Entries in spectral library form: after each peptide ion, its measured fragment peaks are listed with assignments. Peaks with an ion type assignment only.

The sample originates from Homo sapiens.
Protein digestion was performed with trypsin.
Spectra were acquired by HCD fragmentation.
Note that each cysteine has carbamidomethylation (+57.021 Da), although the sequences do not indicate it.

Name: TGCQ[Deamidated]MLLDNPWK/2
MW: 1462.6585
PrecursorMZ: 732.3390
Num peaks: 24
129.103 14 y1-H2O+
130.087 11 y1-NH3+
131.082 8 a2+
147.113 22 y1+
159.077 22 b2+
159.092 9 immonium W
230.079 7 internal DN
256.146 14 internal PW-CO
284.140 27 internal PW
333.193 20 y2+
430.247 100 y3+
527.267 8 y4-NH3+
544.291 54 y4+
561.182 7 b5-H2O+
579.192 12 b5+
644.299 23 y10-H2O++
659.318 68 y5+
664.283 6 a6+
692.278 11 b6+
772.402 91 y6+
805.359 8 b7+
885.486 93 y7+
920.386 8 b8+
1017.406 4 b9-NH3+
Estimated confidence: 0.99

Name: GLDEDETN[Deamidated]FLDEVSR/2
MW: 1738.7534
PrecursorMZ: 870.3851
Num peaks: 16
143.118 67 a2+
171.113 25 b2+
175.119 23 y1+
217.082 13 internal TN[Deamidated]
227.066 11 internal DE-H2O
245.077 73 internal DE
262.151 65 y2+
286.139 19 b3+
360.105 29 internal DED
361.220 56 y3+
490.262 82 y4+
605.292 79 y5+
718.377 100 y6+
865.439 61 y7+
980.469 65 y8+
1081.517 55 y9+
Estimated confidence: 0.99